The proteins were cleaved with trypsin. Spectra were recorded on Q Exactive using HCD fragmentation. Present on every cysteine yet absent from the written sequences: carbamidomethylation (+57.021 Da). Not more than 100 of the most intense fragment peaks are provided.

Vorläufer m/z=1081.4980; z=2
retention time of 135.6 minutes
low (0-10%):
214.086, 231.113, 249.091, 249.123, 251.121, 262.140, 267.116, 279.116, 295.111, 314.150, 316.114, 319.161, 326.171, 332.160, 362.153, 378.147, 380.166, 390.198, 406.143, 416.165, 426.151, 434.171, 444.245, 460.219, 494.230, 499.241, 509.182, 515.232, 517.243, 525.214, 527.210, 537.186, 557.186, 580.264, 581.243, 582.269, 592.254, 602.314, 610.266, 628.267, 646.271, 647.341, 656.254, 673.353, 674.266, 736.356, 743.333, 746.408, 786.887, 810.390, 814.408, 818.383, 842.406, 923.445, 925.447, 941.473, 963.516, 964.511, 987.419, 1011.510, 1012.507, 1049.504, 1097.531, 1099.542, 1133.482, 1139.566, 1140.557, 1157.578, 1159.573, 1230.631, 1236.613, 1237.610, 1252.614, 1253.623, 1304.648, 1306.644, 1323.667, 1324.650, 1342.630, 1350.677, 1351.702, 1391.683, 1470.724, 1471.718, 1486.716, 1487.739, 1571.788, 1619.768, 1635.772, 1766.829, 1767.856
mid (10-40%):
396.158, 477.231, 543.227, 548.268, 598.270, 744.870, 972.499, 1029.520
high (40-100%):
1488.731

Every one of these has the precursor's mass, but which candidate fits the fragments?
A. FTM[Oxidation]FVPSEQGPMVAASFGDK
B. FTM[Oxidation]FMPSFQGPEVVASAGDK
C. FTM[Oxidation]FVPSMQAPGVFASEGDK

B

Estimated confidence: near certain, 99%
Matched peaks: {"y2": 262.140, "y3": 319.161, "y4": 390.198, "y5": 477.231, "y6": 548.268, "y7": 647.341, "y8": 746.408, "y10": 972.499, "y11": 1029.520, "y12": 1157.578, "y13": 1304.648, "y14": 1391.683, "y15": 1488.731, "y15++": 744.870, "y16": 1619.768, "y16++": 810.390, "y17": 1766.829, "b2": 249.123, "b3": 396.158, "b4": 543.227, "b5": 674.266, "b9": 1133.482, "y11-H2O": 1011.510, "y12-H2O": 1139.566, "y12-NH3": 1140.557, "y15-H2O": 1470.724, "y15-NH3": 1471.718, "y15-NH3++": 736.356, "b2-H2O": 231.113, "b3-CH4SO": 332.160, "b3-H2O": 378.147, "b4-H2O": 525.214, "b5-CH4SO": 610.266, "b5-H2O": 656.254, "b8-H2O": 987.419, "a4": 515.232, "a5": 646.271, "parent-CH4SO++": 1049.504, "internal TM[Oxidation]": 249.091, "internal FM-CO": 251.121, "internal M[Oxidation]F-CO": 267.116, "internal FM": 279.116, "internal M[Oxidation]F": 295.111, "internal PEV": 326.171, "internal M[Oxidation]FM": 426.151, "internal PSFQ": 460.219, "internal PSFQG": 517.243}